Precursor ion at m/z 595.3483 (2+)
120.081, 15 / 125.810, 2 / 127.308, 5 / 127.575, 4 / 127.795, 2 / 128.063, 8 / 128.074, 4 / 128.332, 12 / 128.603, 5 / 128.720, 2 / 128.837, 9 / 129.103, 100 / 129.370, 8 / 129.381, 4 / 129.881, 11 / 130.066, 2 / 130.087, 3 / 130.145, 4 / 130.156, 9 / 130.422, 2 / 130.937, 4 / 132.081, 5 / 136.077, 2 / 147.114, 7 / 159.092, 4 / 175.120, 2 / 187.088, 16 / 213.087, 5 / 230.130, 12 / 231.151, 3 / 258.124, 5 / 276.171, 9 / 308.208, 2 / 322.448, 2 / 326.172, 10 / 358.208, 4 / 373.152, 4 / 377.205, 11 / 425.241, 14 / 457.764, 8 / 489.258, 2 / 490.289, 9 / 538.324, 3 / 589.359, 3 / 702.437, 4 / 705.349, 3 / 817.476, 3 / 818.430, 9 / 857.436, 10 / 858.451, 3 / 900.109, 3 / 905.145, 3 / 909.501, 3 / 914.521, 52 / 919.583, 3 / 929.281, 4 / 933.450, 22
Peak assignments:
y1 +K 147.114
y3 +TE 377.205
y4 +I 490.289
y5 +V 589.359
y6 +L 702.437
y7 +D 817.476
b2 +FK 276.171
b8 914.521
b8²⁺ 457.764
y1-H2O 129.103
y1-NH3 130.087
int(PDL) 326.172
int(PDLV) 425.241
int(PDLVI) 538.324
Imm-F 120.081
Leading candidate: FKPDLVITEK, 0.99
Formula: C56H92N12O16 | Calculated mass: 1188.6754 Da | Error: +5.6 ppm | Backbone bonds with an ion: 8 of 9 | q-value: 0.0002

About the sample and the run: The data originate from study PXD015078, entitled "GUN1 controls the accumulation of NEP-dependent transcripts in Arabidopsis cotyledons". Species: Arabidopsis thaliana. Sample details: strain: Col-0; genotype: wild type; material: seedlings (cotyledons); treatment: lincomycin; time: 6 days after sowing; extract: soluble protein fraction. Enzyme: trypsin. Measured on Q Exactive.